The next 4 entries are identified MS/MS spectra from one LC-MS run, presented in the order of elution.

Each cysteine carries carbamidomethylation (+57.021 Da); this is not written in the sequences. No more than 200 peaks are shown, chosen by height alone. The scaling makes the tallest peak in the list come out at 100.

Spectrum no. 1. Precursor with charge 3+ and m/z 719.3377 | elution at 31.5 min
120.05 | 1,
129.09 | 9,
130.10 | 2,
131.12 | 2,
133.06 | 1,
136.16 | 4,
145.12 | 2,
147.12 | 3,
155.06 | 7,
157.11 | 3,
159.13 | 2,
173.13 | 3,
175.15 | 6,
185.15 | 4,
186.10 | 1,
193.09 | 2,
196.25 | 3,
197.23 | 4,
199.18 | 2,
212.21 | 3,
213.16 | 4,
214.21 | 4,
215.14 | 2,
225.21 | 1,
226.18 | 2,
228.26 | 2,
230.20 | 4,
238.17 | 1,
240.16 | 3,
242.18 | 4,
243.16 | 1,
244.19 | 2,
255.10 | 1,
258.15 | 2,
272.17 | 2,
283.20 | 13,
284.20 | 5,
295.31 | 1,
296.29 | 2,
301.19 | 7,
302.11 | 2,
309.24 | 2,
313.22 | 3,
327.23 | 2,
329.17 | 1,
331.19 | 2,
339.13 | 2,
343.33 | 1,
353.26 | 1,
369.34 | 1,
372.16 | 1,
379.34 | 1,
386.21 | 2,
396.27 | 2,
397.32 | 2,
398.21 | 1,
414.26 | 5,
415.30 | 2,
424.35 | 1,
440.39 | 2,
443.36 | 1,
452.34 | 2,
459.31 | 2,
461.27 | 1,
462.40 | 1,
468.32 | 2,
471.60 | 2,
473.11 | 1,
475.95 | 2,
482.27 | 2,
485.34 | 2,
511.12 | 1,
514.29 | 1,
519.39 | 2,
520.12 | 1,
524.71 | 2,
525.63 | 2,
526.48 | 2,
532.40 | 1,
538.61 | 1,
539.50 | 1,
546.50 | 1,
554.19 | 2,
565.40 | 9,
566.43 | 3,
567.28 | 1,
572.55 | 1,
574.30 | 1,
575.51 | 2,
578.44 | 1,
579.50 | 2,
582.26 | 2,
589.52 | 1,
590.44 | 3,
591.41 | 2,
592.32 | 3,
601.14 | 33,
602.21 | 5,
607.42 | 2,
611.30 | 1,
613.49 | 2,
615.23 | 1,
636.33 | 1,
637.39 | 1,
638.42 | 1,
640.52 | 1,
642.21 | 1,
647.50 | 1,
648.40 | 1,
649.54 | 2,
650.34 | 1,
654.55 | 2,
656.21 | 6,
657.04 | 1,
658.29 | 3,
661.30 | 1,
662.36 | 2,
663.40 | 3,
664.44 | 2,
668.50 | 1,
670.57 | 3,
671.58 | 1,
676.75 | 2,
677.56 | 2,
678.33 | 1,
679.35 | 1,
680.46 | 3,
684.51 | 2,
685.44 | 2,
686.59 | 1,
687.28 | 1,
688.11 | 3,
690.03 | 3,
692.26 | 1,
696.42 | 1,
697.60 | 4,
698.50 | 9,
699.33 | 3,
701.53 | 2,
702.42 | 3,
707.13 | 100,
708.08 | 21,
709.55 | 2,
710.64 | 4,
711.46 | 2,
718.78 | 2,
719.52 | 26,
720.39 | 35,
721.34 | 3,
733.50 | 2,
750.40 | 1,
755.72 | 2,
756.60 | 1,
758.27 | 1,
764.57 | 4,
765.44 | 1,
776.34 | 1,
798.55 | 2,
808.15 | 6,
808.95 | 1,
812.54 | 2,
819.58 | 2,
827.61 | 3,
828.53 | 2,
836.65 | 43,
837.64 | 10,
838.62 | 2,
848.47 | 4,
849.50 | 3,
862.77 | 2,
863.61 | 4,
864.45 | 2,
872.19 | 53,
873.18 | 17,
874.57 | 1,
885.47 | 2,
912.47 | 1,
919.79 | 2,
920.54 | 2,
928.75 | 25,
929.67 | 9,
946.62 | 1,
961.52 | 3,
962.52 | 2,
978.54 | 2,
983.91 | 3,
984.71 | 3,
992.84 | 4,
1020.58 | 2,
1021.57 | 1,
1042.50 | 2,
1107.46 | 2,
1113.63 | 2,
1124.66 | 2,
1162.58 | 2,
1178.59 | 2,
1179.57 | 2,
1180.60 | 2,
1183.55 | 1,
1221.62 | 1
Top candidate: ATQLAGSDPDYSNRDLYNR
How sure: 0.99
Alternatives: nothing close
Mods: none | Formula: C90H138N28O34 | Share of listed intensity explained: 40% | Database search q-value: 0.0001
Peak labels: 136.16 = Y immonium, 157.11 = y1-H2O, 173.13 = b2, 175.15 = y1, 283.20 = b3-H2O or y4++, 301.19 = b3, 414.26 = b4, 415.30 = b4 isotope, 468.32 = b5-NH3, 485.34 = b5, 565.40 = y4, 566.43 = y4 isotope, 601.14 = y9++, 680.46 = y5, 707.13 = y11++, 764.57 = y12++, 836.65 = y14++, 872.19 = y15++, 928.75 = y16++

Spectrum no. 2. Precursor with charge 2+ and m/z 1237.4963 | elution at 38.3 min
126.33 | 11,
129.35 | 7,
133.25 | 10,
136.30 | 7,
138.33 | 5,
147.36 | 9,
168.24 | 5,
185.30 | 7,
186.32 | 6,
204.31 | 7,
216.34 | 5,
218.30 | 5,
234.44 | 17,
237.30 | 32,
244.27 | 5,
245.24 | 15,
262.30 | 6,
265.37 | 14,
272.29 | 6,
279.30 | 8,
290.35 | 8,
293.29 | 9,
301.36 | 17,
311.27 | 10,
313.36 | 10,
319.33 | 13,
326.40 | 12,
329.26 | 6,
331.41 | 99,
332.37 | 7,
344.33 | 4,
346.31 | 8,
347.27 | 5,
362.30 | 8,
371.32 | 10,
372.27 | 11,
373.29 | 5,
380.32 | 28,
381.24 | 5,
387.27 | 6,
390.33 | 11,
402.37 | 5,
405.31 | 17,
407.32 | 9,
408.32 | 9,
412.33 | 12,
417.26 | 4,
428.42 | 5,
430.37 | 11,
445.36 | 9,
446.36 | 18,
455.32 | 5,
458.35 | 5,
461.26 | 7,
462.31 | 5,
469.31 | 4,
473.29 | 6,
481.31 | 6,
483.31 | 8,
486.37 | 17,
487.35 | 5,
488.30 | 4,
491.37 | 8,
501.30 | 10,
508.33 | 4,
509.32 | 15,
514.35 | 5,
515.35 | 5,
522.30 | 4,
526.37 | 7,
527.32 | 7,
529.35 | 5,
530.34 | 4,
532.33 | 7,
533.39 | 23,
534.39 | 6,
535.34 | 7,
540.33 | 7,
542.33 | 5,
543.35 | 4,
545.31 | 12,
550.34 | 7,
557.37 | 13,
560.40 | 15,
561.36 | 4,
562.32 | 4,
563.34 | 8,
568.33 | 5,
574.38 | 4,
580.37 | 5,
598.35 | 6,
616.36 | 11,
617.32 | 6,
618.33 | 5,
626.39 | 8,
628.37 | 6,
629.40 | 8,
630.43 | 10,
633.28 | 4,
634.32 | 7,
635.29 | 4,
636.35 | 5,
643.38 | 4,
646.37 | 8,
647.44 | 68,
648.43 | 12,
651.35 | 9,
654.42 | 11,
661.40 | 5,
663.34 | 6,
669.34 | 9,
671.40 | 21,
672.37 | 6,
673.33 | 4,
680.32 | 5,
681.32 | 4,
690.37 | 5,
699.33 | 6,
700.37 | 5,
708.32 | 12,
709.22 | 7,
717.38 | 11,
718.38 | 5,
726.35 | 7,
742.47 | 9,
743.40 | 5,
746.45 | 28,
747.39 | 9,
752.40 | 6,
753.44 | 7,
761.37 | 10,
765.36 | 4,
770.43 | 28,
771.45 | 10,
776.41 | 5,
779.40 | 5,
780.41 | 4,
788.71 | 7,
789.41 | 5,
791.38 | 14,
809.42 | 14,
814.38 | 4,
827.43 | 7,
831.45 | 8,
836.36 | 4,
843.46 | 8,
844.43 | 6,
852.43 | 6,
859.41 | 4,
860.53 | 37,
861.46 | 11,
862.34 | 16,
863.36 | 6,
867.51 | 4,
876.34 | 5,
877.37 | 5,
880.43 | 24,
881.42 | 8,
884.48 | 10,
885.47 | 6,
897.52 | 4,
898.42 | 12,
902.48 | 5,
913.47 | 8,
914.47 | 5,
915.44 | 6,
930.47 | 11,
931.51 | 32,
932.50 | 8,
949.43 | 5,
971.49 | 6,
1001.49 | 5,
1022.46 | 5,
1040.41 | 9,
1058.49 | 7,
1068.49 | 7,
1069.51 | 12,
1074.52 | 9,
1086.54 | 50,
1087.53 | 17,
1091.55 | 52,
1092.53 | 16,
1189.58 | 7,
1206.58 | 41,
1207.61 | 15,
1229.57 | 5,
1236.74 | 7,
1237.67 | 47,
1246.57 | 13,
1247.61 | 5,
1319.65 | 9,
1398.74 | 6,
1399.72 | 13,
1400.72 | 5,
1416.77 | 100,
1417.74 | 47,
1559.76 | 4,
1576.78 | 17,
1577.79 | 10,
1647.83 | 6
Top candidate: TYDECGTACPLDCANVNSDPSK
How sure: 0.99
Alternatives: nothing close
Mods: only the fixed ones | Formula: C98H152N28O41S3 | Share of listed intensity explained: 45% | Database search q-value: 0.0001
Peak labels: 147.36 = y1, 237.30 = a2, 265.37 = b2, 331.41 = y3, 362.30 = b3-H2O, 380.32 = b3, 381.24 = b3 isotope, 446.36 = y4, 481.31 = a4, 491.37 = b4-H2O, 509.32 = b4, 533.39 = y5, 534.39 = y5 isotope, 629.40 = y6-H2O, 630.43 = y6-NH3, 647.44 = y6, 648.43 = y6 isotope, 651.35 = b5-H2O, 669.34 = b5, 708.32 = b6-H2O, 726.35 = b6, 746.45 = y7, 747.39 = y7 isotope, 809.42 = b7-H2O, 827.43 = b7, 843.46 = y8-NH3, 860.53 = y8, 861.46 = y8 isotope, 880.43 = b8-H2O, 898.42 = b8, 931.51 = y9, 932.50 = y9 isotope, 1040.41 = b9-H2O, 1058.49 = b9, 1074.52 = y10-NH3, 1091.55 = y10, 1092.53 = y10 isotope, 1189.58 = y11-NH3, 1206.58 = y11, 1207.61 = y11 isotope, 1319.65 = y12, 1398.74 = y13-H2O, 1399.72 = y13-NH3, 1400.72 = y13-NH3 isotope, 1416.77 = y13, 1417.74 = y13 isotope, 1559.76 = y14-NH3, 1576.78 = y14, 1577.79 = y14 isotope, 1647.83 = y15

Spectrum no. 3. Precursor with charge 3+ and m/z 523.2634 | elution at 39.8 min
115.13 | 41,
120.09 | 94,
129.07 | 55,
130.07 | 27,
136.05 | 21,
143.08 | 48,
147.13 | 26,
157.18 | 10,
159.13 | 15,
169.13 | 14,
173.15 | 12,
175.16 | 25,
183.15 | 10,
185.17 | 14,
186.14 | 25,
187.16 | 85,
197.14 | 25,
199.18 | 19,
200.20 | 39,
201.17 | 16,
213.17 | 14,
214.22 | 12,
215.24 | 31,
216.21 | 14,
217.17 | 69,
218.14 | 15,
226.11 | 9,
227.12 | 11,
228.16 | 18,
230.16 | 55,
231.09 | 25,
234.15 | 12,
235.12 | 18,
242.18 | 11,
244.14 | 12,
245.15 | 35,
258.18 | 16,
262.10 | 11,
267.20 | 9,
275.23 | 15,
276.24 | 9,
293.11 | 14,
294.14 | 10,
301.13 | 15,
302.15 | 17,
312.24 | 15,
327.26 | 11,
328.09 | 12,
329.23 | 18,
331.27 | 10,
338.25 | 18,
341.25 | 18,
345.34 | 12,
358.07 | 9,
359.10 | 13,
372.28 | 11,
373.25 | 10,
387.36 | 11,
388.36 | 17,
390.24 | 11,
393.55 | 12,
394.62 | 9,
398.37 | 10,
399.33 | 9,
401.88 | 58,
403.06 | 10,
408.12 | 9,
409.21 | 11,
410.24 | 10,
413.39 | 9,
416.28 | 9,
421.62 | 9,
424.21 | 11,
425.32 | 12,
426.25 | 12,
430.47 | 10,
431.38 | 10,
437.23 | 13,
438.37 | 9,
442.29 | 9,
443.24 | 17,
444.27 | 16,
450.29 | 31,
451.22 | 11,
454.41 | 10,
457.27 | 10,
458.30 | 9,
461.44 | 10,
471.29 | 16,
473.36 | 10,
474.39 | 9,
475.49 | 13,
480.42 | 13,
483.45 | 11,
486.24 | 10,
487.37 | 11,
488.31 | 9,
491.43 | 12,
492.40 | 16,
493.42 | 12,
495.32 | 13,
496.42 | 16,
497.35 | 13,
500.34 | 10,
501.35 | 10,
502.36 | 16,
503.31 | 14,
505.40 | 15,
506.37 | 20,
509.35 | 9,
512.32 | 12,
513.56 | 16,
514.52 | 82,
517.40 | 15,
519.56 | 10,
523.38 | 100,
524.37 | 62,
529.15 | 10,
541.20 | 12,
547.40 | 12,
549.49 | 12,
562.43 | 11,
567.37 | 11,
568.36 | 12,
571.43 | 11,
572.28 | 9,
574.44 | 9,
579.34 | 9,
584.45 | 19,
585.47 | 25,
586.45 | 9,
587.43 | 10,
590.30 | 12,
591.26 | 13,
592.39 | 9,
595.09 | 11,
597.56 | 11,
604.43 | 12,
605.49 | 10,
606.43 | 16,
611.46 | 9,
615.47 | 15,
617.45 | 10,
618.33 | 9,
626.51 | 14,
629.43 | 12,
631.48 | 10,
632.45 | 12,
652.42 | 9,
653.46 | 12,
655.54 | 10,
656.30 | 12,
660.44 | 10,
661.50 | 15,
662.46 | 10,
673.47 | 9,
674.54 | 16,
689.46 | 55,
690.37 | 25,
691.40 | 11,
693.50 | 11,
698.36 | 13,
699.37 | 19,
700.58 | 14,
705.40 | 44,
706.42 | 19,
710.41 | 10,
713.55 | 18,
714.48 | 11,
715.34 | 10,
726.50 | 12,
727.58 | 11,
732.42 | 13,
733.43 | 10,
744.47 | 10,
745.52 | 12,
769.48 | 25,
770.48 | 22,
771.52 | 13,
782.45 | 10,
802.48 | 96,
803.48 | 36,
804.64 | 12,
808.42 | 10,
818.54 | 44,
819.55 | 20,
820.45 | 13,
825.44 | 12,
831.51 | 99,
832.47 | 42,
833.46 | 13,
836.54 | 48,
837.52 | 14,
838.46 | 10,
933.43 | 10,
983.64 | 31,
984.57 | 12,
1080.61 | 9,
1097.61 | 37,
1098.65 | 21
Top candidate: AADNVNFFGDEIKK
How sure: 0.99
Alternatives: nothing close
Mods: none | Formula: C70H106N18O23 | Share of listed intensity explained: 18% | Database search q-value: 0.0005
Peak labels: 115.13 = a2, 120.09 = F immonium, 143.08 = b2, 147.13 = y1, 230.16 = a3, 258.18 = b3, 275.23 = y2, 372.28 = b4, 388.36 = y3, 471.29 = b5, 492.40 = y8++, 517.40 = y4, 549.49 = y9++, 632.45 = y5, 689.46 = y6, 690.37 = y6 isotope, 713.55 = y12++, 732.42 = b7, 836.54 = y7, 837.52 = y7 isotope, 983.64 = y8, 984.57 = y8 isotope, 1097.61 = y9, 1098.65 = y9 isotope

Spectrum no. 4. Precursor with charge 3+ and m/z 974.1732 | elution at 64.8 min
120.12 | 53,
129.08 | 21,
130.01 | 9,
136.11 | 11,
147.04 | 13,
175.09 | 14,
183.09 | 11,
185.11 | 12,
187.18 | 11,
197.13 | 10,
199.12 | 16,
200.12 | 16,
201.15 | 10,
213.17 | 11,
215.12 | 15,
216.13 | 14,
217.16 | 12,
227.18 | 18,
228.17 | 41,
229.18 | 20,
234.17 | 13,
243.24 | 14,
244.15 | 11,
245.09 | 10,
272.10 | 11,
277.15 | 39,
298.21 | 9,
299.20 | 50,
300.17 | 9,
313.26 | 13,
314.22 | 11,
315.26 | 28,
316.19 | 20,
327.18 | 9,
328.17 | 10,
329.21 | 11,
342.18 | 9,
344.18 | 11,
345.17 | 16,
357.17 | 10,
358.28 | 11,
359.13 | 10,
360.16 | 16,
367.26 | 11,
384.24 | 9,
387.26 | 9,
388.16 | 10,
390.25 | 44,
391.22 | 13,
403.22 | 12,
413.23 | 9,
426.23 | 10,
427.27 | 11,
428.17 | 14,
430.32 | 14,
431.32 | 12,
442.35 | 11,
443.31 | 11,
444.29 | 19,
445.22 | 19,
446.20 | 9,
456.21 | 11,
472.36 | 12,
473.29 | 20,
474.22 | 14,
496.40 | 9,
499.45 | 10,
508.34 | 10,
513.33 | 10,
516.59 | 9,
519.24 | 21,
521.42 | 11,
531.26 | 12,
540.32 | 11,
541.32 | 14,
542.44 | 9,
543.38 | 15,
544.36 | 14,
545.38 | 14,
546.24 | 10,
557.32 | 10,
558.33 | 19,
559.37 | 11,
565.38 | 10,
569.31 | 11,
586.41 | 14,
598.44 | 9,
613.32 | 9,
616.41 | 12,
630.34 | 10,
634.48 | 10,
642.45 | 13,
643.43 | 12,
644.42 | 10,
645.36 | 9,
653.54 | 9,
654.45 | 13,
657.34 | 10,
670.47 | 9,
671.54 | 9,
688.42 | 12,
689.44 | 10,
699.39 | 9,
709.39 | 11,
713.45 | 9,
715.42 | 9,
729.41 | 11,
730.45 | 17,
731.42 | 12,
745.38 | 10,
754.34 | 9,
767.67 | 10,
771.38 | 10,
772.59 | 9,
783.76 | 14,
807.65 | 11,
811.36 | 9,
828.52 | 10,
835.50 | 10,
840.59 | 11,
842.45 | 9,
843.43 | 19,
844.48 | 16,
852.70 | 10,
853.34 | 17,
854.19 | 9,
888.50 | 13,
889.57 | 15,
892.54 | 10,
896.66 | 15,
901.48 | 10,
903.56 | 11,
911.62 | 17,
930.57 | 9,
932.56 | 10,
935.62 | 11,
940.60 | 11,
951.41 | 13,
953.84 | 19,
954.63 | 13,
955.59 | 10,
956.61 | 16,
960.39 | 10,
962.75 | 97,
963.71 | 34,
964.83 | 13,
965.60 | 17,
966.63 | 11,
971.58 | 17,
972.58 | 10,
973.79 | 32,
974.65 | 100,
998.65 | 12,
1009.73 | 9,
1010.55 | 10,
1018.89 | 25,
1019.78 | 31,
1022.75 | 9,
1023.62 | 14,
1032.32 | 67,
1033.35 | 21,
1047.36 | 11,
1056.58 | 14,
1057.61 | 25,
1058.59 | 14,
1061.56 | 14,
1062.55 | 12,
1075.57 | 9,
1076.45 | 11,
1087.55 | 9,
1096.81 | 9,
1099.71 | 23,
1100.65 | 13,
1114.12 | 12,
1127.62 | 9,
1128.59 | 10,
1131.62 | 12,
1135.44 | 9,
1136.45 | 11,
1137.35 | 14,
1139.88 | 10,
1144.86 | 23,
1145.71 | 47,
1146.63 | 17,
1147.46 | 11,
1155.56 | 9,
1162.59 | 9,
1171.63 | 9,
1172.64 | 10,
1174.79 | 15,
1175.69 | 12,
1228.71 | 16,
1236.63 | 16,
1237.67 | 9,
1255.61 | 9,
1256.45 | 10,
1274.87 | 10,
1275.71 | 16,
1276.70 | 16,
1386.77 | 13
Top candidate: LNAICAQIIPFLSQDHQQQVAAAVER
How sure: 0.99
Alternatives: nothing close
Mods: only the fixed ones | Formula: C127H206N38O39S | Share of listed intensity explained: 16% | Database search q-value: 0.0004
Peak labels: 120.12 = F immonium, 175.09 = y1, 228.17 = b2, 299.20 = b3, 403.22 = y3, 545.38 = y5, 616.41 = y6, 715.42 = y7, 771.38 = b7, 840.59 = y15++, 843.43 = y8, 911.62 = b16++, 962.75 = y17++, 971.58 = y9, 972.58 = y9 isotope, 1075.57 = y19++, 1099.71 = y10, 1100.65 = y10 isotope, 1139.88 = y20++, 1236.63 = y11, 1237.67 = y11 isotope

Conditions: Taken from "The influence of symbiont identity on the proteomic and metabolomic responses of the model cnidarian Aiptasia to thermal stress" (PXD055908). Biological source: Exaiptasia diaphana. Sample conditions: material: host tissue fraction (symbionts removed). The digestion used trypsin. Fragment spectra were generated by HCD and measured on Orbitrap Fusion Lumos. Fragments were measured at unit resolution, so match them within 0.5 m/z.